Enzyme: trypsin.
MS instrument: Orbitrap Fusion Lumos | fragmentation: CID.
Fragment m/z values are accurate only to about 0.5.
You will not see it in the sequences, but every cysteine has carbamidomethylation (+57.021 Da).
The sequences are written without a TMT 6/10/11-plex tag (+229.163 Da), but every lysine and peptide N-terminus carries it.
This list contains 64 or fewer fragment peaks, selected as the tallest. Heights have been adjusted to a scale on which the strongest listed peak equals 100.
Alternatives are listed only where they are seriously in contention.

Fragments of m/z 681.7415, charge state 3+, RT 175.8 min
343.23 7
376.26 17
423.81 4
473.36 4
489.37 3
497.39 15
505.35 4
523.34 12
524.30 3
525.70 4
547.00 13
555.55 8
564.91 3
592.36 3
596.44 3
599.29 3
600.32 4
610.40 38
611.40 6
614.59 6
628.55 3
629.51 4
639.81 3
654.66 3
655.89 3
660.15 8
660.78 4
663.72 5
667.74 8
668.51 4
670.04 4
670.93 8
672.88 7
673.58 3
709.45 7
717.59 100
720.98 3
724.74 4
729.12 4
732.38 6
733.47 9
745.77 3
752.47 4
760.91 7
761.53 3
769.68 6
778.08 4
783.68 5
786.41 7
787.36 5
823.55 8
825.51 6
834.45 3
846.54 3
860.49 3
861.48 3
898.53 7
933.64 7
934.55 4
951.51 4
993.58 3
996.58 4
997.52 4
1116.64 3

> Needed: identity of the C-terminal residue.
K = lysine.

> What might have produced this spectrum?
#1 IPPPVIM(+15.99)VQNVSFK [0.99]

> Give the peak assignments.
376.26 y1 | 523.34 y2 | 610.40 y3 | 709.45 y4 | 823.55 y5 | 951.51 y6 | 599.29 y8^2 | 343.23 b1 | 733.47 b5 | 846.54 b6 | 993.58 b7 | 497.39 b7^2 | 547.00 b8^2 | 717.59 b11^2 | 505.35 y2-H2O | 592.36 y3-H2O | 524.30 y2 M+1 | 611.40 y3 M+1

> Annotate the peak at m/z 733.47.
That peak, m/z 733.47, is b5: the first 5 residues (IPPPV), charge 1+.

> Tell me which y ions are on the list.
y1, y2, y3, y4, y5, y6 and y8.

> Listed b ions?
b1, b5, b6, b7, b8 and b11.